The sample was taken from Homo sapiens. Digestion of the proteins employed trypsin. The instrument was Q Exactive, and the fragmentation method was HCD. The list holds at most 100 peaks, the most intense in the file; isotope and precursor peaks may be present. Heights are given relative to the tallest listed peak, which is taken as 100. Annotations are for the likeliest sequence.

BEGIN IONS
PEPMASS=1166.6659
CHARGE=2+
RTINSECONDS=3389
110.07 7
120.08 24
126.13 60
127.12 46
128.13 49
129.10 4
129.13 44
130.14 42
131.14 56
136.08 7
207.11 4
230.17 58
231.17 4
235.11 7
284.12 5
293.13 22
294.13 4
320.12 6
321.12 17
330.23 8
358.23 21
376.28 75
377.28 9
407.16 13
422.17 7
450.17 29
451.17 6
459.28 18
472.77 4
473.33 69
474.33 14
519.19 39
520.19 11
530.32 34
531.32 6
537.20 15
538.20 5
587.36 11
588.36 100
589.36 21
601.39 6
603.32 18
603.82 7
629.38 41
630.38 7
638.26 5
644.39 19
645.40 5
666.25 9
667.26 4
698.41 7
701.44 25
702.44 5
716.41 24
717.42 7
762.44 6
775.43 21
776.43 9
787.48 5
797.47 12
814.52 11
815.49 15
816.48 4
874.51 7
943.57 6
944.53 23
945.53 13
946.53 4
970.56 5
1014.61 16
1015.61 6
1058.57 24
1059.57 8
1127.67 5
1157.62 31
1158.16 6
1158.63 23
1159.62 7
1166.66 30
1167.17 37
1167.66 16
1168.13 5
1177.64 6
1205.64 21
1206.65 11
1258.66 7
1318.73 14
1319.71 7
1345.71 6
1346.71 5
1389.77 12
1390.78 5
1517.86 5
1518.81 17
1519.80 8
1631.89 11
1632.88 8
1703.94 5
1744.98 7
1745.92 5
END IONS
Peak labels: 120.08 immonium F | 126.13 reporter ion | 127.12 reporter ion | 128.13 reporter ion | 129.13 reporter ion | 130.14 reporter ion | 131.14 reporter ion | 230.17 intact tag | 231.17 intact tag iso1 | 330.23 a1+ | 358.23 b1+ | 376.28 y1+ | 377.28 y1+ iso1 | 459.28 b2+ | 530.32 b3+ | 531.32 b3+ iso1 | 588.36 y3+ | 589.36 y3+ iso1 | 601.39 a4+ | 629.38 b4+ | 630.38 b4+ iso1 | 698.41 b5-H2O+ | 701.44 y4+ | 702.44 y4+ iso1 | 716.41 b5+ | 717.42 b5+ iso1 | 797.47 b6-H2O+ | 814.52 y5+ | 815.49 b6+ | 943.57 y6+ | 944.53 b7+ | 945.53 b7+ iso1 | 946.53 b7+ iso2 | 1014.61 y7+ | 1015.61 y7+ iso1 | 1058.57 b8+ | 1059.57 b8+ iso1 | 1158.16 prec-NH3++ | 1166.66 prec++ | 1167.17 prec++ iso1 | 1167.66 prec++ iso2 | 1177.64 a9+ | 1205.64 b9+ | 1206.65 b9+ iso1 | 1318.73 b10+ | 1389.77 b11+ | 1390.78 b11+ iso1 | 1517.86 y11+ | 1518.81 b12+ | 1519.80 b12+ iso1 | 1631.89 b13+ | 1632.88 b13+ iso1 | 1703.94 y13+ | 1744.98 b14+
First choice: [+229.1629]-QTAVSVENFIAELLPDK[+229.1629]
Chance of being right: 99%
Other contenders: nothing close
Mods: a TMT 6/10/11-plex tag on the N-terminus and a TMT 6/10/11-plex tag on K17
Monoisotopic mass: 2331.3092 Da
Mass error: +3.5 ppm
Explained intensity: 68%
Protein: Protein PRRC1 (PRRC1, Q96M27)
Taxon: Homo sapiens
Order not shown by the fragments: P15-D16